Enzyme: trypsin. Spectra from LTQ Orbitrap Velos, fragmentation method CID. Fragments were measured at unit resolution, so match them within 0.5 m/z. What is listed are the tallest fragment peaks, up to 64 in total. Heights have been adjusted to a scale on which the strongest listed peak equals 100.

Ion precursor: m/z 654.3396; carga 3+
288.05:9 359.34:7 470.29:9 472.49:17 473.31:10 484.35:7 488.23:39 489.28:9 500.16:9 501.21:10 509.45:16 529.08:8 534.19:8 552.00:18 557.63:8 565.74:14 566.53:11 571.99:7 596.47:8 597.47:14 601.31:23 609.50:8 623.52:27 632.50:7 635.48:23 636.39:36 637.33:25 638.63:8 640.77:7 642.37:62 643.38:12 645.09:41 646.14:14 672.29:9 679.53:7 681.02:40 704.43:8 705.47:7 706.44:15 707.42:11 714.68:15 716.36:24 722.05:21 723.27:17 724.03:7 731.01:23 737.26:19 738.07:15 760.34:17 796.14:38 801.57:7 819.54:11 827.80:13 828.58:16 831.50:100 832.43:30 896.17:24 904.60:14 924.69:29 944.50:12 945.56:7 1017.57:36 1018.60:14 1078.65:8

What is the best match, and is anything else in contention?
LGEAYKLELIDDIPDEK (confident, 99%)

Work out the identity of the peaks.
y4	488.23
y4 M+1	489.28
b9^2+	509.45
b5	534.19
b10^2+	565.74
y5	601.31
b11^2+	623.52
b12^2+	681.02
y12^2+	714.68
y6	716.36
b13^2+	737.26
y13^2+	796.14
y14^2+ or y7	831.50
y15^2+	896.17
b8	904.60
y16^2+	924.69
y8	944.50
y8 M+1	945.56
b9	1017.57
b9 M+1	1018.60

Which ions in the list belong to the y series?
y4, y5, y6, y8, y12, y13, y15 and y16.